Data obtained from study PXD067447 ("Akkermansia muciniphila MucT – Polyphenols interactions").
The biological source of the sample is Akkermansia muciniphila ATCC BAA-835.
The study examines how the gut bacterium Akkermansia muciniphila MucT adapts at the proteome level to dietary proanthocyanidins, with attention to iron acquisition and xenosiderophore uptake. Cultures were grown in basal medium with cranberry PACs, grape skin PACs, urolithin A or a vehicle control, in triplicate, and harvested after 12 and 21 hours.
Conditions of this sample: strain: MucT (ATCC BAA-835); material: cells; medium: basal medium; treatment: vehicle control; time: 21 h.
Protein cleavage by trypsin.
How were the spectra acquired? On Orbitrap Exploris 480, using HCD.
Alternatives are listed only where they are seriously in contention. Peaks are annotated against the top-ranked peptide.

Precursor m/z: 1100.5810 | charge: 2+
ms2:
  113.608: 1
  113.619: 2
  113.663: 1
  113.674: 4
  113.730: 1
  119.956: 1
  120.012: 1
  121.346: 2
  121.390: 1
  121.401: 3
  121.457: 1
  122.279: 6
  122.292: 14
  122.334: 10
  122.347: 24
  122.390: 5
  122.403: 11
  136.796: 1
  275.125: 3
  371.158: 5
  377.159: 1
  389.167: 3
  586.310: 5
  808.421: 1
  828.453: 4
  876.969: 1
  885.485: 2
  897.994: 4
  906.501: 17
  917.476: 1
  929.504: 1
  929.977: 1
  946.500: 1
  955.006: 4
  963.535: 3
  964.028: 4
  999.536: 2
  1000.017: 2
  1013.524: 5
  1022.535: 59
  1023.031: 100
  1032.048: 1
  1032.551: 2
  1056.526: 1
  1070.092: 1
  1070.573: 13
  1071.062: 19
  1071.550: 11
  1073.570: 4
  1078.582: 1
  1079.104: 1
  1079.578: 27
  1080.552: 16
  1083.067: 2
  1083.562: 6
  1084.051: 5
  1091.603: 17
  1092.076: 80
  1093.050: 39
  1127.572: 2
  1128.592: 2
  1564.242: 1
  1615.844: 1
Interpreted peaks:
- 275.125: b2
- 371.158: b3-H2O
- 389.167: b3
- 586.310: y4
- 897.994: y15-NH3²⁺
- 906.501: y15²⁺
- 955.006: y16-NH3²⁺
- 1013.524: b17²⁺
- 1032.048: y17²⁺
- 1032.551: y17²⁺ isotope
- 1073.570: y8
- 1092.076: precursor-NH3²⁺
- 1127.572: b10
Top hit: HHNPPPPPPRPPHRPQWR
Assignment confidence: fairly confident
Mass error: +0.5 ppm
Intensity explained: 24%
Backbone bonds with an ion: 6 of 17
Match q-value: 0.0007
Source protein: Uncharacterized protein (Amuc_1057, B2UQZ8)
Observed mass: 2199.147 Da
Order not shown by the fragments: P4-R10, P11-R14, P15-W17